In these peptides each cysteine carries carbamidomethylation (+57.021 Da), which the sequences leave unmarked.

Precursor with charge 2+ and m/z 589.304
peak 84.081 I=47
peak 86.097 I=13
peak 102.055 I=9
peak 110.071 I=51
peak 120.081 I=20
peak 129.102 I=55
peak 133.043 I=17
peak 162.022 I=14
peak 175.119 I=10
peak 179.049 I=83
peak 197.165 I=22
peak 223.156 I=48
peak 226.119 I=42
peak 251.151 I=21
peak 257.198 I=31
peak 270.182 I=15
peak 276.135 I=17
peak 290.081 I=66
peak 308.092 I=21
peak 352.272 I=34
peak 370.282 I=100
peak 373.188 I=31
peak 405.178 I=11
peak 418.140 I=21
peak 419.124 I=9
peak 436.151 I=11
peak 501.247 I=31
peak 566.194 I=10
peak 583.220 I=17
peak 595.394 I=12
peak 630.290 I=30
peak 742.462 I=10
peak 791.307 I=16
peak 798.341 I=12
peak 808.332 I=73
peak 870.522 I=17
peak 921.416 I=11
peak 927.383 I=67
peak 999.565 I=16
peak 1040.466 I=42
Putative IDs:
#1 KKIPQFQEC (99%)
Mods: only the fixed ones
Molecular formula: C52H84N14O15S
Calculated monoisotopic mass: 1176.5961 Da
Order taken from the database: P4-Q5
Annotation: imm K-NH3 (84.081); imm L/I (86.097); imm E (102.055); imm F (120.081); imm C(cam) (133.043); y1+ (179.049); int(PQ) (226.119); b2+ (257.198); int(QF) (276.135); y2-H2O+ (290.081); y2+ (308.092); b3-H2O+ (352.272); b3+ (370.282); int(PQF) (373.188); int(FQE) (405.178); y3-H2O+ (418.140); y3-NH3+ (419.124); y3+ (436.151); int(PQFQ) (501.247); y4-NH3+ (566.194); y4+ (583.220); b5+ (595.394); int(PQFQE) (630.290); b6+ (742.462); y6-NH3+ (791.307); y6+ (808.332); b7+ (870.522); y7+ (921.416); b8+ (999.565)

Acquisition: The sample was sourced from Borreliella burgdorferi. The sample: run type: fraction series; strain: B31-5A4; extract: total proteome, high pH reversed-phase fractionation; fraction: fraction 7.